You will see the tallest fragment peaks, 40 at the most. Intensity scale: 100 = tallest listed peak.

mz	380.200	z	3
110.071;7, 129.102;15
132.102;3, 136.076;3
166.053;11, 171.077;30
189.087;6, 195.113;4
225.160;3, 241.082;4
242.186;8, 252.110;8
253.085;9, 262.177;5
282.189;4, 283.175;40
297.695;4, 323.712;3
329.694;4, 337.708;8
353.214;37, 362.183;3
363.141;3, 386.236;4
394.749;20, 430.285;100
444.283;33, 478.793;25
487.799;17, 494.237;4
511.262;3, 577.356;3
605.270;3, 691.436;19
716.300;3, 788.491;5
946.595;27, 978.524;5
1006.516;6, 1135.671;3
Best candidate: KLQEENHQL
How sure: 90%
Monoisotopic mass: 1137.5778 Da; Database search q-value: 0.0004; Protein match: RUN and FYVE domain-containing protein 2 (RUFY2, Q8WXA3); Protein positions: 250-258; Protein's organism: Homo sapiens; Measured neutral mass: 1137.578 Da
Peak identities: immonium H (110.071), y(1) (132.102), b(2)-NH3 (225.160), b(2) (242.186), b(3)-NH3 (353.214), y(4)-NH3 (494.237), y(4) (511.262)

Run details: Taxon: Homo sapiens. The experiment did not involve protease digestion of the sample. Data were collected on Orbitrap Ascend.